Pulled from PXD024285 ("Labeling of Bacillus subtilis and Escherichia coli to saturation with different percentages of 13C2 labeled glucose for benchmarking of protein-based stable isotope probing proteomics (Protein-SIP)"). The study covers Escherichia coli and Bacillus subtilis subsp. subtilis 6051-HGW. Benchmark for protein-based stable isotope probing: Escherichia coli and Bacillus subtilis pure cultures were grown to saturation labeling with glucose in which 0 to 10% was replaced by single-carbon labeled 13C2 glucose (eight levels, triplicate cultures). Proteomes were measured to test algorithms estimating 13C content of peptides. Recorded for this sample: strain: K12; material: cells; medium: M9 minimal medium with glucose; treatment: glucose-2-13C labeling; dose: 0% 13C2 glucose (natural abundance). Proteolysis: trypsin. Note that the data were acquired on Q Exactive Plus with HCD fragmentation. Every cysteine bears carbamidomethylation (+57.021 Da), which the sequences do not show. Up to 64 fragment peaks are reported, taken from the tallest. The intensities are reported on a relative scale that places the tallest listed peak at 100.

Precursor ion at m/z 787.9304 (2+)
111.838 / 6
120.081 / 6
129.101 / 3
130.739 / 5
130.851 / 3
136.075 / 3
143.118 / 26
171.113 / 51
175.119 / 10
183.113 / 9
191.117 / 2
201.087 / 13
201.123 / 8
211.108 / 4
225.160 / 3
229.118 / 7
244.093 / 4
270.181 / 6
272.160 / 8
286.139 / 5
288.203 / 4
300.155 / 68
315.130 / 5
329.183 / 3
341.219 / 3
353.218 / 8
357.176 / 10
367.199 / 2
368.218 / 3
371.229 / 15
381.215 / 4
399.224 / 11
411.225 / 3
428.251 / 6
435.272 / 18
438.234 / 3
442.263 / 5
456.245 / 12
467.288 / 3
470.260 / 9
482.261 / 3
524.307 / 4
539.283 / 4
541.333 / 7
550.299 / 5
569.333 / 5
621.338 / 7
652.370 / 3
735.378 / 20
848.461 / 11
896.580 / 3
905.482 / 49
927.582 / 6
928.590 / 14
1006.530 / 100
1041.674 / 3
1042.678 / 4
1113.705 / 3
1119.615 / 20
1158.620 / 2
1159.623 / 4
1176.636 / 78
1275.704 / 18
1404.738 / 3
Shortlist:
#1 VAEVGITGLNADFLR (confidence 99%)
Backbone bonds with an ion: 13 of 14
Source protein: Carbamoyl phosphate synthase large chain (carB, P00968)
Position in protein: 476-490
Protein's organism: Escherichia coli
Precursor neutral mass: 1573.846 Da
Residues whose order the peaks leave open: V1-A2
Peaks accounted for:
1006.530  y9
1176.636  y11
300.155  b3
171.113  b2
905.482  y8
143.118  a2
735.378  y6
1119.615  y10
435.272  y3
1275.704  y12
371.229  a4
201.087  internal AE
456.245  b5
399.224  b4
848.461  y7
357.176  internal AEVG
175.119  y1
272.160  a3
201.123  internal EV-CO
541.333  a6
229.118  internal EV
621.338  y5
428.251  a5
270.181  internal VGI
120.081  imm(F)
550.299  y4
286.139  internal EVG
569.333  b6
381.215  b4-H2O
211.108  internal EV-H2O
288.203  y2
438.234  b5-H2O
1404.738  y13
652.370  b7-H2O
329.183  internal GITG
1158.620  y11-H2O